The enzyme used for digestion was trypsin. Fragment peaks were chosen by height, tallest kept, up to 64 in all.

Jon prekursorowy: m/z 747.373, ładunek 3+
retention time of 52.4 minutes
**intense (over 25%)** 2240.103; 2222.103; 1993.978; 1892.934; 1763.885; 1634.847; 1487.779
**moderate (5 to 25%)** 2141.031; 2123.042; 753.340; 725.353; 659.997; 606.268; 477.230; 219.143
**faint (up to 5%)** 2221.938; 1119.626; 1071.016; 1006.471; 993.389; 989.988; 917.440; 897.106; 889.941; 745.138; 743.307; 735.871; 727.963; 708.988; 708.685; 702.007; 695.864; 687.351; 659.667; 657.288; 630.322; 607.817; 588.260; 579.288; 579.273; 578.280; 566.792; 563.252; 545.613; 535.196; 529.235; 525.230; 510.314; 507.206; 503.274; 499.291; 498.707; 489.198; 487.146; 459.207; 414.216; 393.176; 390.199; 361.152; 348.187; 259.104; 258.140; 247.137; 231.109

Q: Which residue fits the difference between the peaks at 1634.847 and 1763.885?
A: Delta = 129.038; match: glutamate (E) (residue mass 129.043).

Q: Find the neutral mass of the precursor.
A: 2239.097 Da, found by subtracting 1.00728 from the m/z and multiplying the difference by 3.

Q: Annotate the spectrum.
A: 219.143 (a2) | 258.140 (y2-18) | 348.187 (b3) | 390.199 (y3) | 477.230 (b4) | 499.291 (y9^2) | 503.274 (y4) | 507.206 (internal FTEE) | 578.280 (a5) | 588.260 (b5-18) | 606.268 (b5) | 687.351 (y12-17^2) | 695.864 (y12^2) | 735.871 (y13-17^2) | 753.340 (b6) | 917.440 (b16-17^2) | 1071.016 (y18^2) | 1487.779 (y13) | 1634.847 (y14) | 1763.885 (y15) | 1892.934 (y16) | 1993.978 (y17) | 2123.042 (y18-18) | 2141.031 (y18) | 2240.103 (precursor)

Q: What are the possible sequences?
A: VFTEEFPYTEARPAVINEK (firm)

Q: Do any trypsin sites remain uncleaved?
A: No, none.

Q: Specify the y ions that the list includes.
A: y3, y4, y9, y12, y13, y14, y15, y16, y17 and y18.